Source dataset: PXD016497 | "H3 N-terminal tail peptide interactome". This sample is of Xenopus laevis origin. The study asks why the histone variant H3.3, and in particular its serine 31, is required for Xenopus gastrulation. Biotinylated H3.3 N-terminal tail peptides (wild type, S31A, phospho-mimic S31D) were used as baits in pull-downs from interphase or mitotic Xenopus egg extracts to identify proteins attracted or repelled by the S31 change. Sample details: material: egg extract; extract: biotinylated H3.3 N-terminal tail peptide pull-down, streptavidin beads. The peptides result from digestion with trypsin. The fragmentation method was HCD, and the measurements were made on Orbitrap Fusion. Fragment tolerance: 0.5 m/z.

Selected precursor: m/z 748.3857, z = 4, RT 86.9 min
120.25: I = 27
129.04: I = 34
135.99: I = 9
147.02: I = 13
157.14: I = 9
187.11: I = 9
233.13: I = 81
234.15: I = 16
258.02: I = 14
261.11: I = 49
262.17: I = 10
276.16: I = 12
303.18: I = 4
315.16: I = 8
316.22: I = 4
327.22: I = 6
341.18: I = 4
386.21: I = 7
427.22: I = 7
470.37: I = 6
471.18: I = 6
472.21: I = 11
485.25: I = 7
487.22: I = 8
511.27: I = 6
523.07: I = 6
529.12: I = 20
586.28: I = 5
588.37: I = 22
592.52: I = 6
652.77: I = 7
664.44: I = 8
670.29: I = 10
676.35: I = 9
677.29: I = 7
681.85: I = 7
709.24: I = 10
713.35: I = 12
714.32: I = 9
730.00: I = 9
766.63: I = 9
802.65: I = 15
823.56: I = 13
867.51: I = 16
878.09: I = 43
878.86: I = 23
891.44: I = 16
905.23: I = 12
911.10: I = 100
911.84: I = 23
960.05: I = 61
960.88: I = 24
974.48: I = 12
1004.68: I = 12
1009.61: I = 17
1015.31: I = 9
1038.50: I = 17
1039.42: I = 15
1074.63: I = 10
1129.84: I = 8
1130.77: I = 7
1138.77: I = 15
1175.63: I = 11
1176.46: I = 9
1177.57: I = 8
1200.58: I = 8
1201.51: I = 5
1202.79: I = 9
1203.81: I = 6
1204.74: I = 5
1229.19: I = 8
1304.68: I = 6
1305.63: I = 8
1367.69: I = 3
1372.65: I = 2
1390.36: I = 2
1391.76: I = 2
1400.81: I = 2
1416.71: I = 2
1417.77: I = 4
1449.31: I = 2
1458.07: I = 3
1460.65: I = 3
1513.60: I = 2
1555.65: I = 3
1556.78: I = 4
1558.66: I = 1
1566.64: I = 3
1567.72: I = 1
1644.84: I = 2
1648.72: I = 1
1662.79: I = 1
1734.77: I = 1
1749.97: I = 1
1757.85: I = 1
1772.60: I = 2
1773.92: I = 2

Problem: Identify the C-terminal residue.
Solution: Lysine (K).

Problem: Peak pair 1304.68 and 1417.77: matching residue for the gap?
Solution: With a residue mass of 113.08, leucine or isoleucine (L/I) matches the gap of 113.09.

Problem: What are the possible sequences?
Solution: LFVGGLKEEVGESDLLEHFSQFGPVEK - firm, 99%

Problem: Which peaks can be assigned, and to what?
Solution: 129.04 y1-H2O | 147.02 y1 | 233.13 a2 | 258.02 y2-H2O | 261.11 b2 | 276.16 y2 | 472.21 y4 | 487.22 b9^2+ | 511.27 y5-H2O | 529.12 y5 | 588.37 y10^2+ | 652.77 y11^2+ | 664.44 b13-H2O^2+ | 676.35 y6 | 709.24 y12^2+ | 730.00 b20^3+ | 823.56 y14^2+ | 878.09 y24^3+ | 891.44 y8 | 911.10 y25^3+ | 960.05 y17^2+ | 1009.61 y18^2+ | 1038.50 y9 | 1138.77 y20^2+ | 1175.63 y10 | 1176.46 y10 13C | 1202.79 y21^2+ | 1304.68 y11 | 1417.77 y12 | 1460.65 b14 | 1556.78 b15-NH3